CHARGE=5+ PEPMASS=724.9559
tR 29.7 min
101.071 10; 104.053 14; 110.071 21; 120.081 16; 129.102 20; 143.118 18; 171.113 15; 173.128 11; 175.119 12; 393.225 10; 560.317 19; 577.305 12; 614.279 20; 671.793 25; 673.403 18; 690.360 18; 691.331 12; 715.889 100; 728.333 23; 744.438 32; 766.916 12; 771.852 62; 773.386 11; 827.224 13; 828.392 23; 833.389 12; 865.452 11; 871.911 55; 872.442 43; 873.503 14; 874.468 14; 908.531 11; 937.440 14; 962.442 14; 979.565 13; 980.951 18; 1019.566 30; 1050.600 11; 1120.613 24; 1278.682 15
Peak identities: 175.119: y1 +R; 393.225: y3 +AF; 833.389: y7; 962.442: y8 +E; 614.279: y11^2 +GAH; 671.793: y12^2 +D; 728.333: y13^2 +L; 771.852: y14^2 +S; 828.392: y15^2 +L; 871.911: y16^2 +S; 937.440: y17^2 +M; 980.951: y18^2 +S; 766.916: b14^2; 874.468: b16^2 +QS; 865.452: b16-H2O^2; 101.071: Q immonium; 104.053: M immonium; 110.071: H immonium; 120.081: F immonium
Shortlist: {"LLHTDFHALKEAGVQSMSLSLDGAHESTHDAFR": 0.90}
PTMs: none
Molecular formula: C157H242N46O51S
Intensity explained: 46%
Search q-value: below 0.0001
Taxon: Akkermansia muciniphila
Order not shown by the fragments: L1-V14, G23-H25, S27-D30, A31-F32
Apparently also in the isolation window: AVSATFQALNGTLR, 2+, precursor 724.89. Ions: 171.113: b2; 560.317: y5; 673.403: y6; 744.438: y7; 1019.566: y9; 1120.613: y10; 1278.682: y12

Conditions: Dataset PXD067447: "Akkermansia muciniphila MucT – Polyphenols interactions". organism=Akkermansia muciniphila ATCC BAA-835. The sample: strain: MucT (ATCC BAA-835); material: cells; medium: basal medium; treatment: vehicle control; time: 21 h. Enzyme used for proteolysis: trypsin. Recorded with HCD fragmentation (instrument: Orbitrap Exploris 480).